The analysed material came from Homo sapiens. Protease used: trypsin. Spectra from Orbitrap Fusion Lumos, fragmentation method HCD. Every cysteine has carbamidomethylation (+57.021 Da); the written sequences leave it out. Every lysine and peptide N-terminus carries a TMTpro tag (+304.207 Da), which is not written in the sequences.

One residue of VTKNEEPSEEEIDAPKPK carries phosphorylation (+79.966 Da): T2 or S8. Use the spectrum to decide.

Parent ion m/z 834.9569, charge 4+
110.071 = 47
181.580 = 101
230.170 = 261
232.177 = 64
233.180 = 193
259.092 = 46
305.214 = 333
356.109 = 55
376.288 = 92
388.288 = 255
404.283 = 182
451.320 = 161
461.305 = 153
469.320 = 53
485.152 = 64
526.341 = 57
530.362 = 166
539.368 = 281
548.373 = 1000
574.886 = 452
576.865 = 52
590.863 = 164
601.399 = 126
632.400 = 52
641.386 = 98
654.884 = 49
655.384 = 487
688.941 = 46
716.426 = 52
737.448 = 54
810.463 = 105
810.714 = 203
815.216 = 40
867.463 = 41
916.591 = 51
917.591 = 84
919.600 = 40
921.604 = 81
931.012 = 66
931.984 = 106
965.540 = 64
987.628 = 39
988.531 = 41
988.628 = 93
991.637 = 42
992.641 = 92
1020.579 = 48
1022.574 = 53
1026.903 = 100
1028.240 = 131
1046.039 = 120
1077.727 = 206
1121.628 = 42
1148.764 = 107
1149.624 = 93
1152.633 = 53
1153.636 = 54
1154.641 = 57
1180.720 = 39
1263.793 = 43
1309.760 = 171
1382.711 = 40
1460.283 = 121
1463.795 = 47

The modification must be on S8, not on T2, to fit b5++ at 590.863, b6++ at 655.384 and b6 at 1309.760. The modification is assigned to S8: VTKNEEPS[+79.9663]EEEIDAPKPK.

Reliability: confident
Peak assignments:
- 259.092: internal EE
- 305.214: intact tag
- 376.288: a1
- 404.283: b1
- 451.320: y1
- 469.320: b3++
- 526.341: b4++
- 530.362: y2-H2O
- 539.368: y4++
- 548.373: y2
- 574.886: y5++
- 590.863: b5++
- 601.399: internal APK
- 632.400: y6++
- 655.384: b6++
- 688.941: y7++
- 716.426: internal DAPK
- 810.463: prec-H3PO4++++
- 810.714: prec-H3PO4++++ isotope
- 867.463: b10-H3PO4++
- 931.984: b11-H3PO4++
- 965.540: y12-H3PO4++
- 988.531: b12-H3PO4++
- 1046.039: b13-H3PO4++
- 1077.727: y4
- 1148.764: y5
- 1180.720: b5
- 1263.793: y6
- 1309.760: b6